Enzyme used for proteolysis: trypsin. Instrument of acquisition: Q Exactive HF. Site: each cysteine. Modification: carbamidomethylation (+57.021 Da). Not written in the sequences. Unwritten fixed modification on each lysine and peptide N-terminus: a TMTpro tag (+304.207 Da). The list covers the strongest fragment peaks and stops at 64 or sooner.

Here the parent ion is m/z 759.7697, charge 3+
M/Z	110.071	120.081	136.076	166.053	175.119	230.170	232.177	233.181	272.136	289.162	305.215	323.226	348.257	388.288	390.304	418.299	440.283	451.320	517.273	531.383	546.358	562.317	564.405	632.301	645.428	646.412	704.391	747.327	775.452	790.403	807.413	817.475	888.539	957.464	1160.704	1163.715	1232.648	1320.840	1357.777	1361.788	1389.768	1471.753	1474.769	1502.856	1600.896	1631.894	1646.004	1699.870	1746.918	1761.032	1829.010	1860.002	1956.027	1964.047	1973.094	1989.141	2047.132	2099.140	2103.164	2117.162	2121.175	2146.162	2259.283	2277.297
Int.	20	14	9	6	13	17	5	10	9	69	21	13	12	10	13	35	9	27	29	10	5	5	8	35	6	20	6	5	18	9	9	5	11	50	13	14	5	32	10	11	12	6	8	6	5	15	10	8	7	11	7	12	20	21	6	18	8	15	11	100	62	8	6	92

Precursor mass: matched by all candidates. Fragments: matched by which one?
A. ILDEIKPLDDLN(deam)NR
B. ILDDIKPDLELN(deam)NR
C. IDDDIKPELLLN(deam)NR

Answer A: ILDEIKPLDDLN(deam)NR. Matches among the b and y ions: 20 for A, 12 for B and 8 for C.

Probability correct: 99%
Fragment assignments: 175.119 = y1 | 289.162 = y2 | 517.273 = y4 | 632.301 = y5 | 747.327 = y6 | 957.464 = y8 | 1389.768 = y9 | 1502.856 = y10 | 1631.894 = y11 | 1746.918 = y12 | 1860.002 = y13 | 418.299 = b1 | 531.383 = b2 | 646.412 = b3 | 775.452 = b4 | 888.539 = b5 | 1320.840 = b6 | 1646.004 = b9 | 1761.032 = b10 | 1989.141 = b12 | 272.136 = y2-NH3 | 390.304 = a1 | 2277.297 = parent | 305.215 = intact tag